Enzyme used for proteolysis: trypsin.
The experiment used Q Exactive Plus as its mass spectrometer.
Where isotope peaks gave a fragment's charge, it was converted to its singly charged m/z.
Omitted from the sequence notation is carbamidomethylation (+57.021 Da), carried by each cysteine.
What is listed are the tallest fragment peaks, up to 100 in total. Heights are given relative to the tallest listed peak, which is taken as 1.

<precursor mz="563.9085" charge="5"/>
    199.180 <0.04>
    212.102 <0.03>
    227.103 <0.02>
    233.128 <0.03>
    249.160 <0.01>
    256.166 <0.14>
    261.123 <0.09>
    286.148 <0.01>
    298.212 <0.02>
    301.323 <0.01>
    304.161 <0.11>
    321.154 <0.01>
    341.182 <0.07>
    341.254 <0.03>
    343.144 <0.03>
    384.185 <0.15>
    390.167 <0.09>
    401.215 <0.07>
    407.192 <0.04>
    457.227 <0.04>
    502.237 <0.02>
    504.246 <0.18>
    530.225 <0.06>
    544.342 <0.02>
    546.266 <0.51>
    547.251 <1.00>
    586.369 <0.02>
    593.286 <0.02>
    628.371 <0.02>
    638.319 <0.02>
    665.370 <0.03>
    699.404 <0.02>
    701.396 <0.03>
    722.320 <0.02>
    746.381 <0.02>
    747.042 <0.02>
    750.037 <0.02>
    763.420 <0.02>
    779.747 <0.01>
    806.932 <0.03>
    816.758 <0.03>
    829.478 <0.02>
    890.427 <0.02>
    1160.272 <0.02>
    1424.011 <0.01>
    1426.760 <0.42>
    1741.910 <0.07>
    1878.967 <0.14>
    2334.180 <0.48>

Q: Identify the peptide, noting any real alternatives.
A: LAALLPNMLHESVPAGKDEKDNVVVR
Confidence in the match: firm, 99%

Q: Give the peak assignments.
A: 586.369 is y5 | 701.396 is y6 | 829.478 is y7 | 401.215 is y10^3+ | 665.370 is y12^2+ | 1426.760 is y13 | 763.420 is y14^2+ | 806.932 is y15^2+ | 1741.910 is y16 | 1878.967 is y17 | 746.381 is y20^3+ | 2334.180 is y21 | 256.166 is b3 | 298.212 is ALL internal | 343.144 is PNM internal | 593.286 is PNMLH internal

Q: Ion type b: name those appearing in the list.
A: b3.

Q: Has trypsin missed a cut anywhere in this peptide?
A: Count: 2. Location: after K17 and K20.

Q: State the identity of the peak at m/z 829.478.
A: Peak at m/z 829.478, assigned y7: the last 7 residues (KDNVVVR), charge 1+.